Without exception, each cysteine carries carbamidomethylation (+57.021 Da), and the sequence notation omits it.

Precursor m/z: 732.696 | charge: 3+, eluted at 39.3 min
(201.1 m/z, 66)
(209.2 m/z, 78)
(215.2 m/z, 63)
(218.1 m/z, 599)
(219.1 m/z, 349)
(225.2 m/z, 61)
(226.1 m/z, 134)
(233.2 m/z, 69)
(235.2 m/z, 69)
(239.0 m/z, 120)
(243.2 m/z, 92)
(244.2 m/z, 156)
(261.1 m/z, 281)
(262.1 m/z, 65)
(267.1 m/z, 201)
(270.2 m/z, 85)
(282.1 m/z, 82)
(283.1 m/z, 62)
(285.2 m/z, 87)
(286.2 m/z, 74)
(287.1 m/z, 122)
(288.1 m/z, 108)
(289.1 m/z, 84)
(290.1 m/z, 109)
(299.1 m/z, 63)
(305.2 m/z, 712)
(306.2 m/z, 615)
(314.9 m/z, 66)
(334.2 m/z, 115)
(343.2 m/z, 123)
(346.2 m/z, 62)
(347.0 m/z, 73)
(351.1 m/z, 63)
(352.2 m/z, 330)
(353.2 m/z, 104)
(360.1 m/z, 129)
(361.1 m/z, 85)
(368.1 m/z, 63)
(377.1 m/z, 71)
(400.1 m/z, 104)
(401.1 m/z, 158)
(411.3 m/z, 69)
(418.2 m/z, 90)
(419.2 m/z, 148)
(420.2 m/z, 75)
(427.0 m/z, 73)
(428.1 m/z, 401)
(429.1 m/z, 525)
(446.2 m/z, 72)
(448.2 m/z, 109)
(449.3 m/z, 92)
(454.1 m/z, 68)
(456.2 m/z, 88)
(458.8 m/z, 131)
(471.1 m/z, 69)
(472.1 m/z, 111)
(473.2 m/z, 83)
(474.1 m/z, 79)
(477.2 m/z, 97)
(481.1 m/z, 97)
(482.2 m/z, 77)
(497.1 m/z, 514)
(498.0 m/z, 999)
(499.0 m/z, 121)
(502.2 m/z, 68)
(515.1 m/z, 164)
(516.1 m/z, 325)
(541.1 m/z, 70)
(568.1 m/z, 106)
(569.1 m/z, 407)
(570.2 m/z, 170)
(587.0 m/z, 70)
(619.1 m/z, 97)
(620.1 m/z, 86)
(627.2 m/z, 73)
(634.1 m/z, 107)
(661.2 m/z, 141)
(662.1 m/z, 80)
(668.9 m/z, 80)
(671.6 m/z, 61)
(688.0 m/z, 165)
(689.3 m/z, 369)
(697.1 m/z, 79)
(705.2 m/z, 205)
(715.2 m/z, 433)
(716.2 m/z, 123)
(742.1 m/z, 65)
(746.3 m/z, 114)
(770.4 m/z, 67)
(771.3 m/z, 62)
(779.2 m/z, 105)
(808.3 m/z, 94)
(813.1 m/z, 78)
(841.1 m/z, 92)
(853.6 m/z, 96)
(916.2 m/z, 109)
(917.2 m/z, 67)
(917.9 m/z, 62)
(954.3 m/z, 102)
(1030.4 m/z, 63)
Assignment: TIHETMGAIGGVIHCAGMVNK
Reliability: secure
Calculated mass: 2195.0649 Da
Intensity explained: 13%
Order not fixed by the main ion series: T1-I2, T5-G7, A8-I9, G10-I13, H14-G17, N20-K21
Interpreted peaks:
261.1 → y2
360.1 → y3
458.8 → y8++
215.2 → b2
352.2 → b3
481.1 → b4
770.4 → b7
954.3 → b9
853.6 → b17++
243.2 → y2-H2O
244.2 → y2-NH3
343.2 → y3-NH3
334.2 → b3-H2O
353.2 → b3 isotope

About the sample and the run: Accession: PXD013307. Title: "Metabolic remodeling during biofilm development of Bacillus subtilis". The analysed material came from Bacillus subtilis subsp. subtilis NCIB 3610 = ATCC 6051 = DSM 10. Experimental condition: strain: NCIB 3610; material: pellicle biofilm cells; time: 28 h. The peptides come from proteins digested with trypsin. Fragmentation = HCD. The fragment scans are low resolution (about ±0.5 m/z).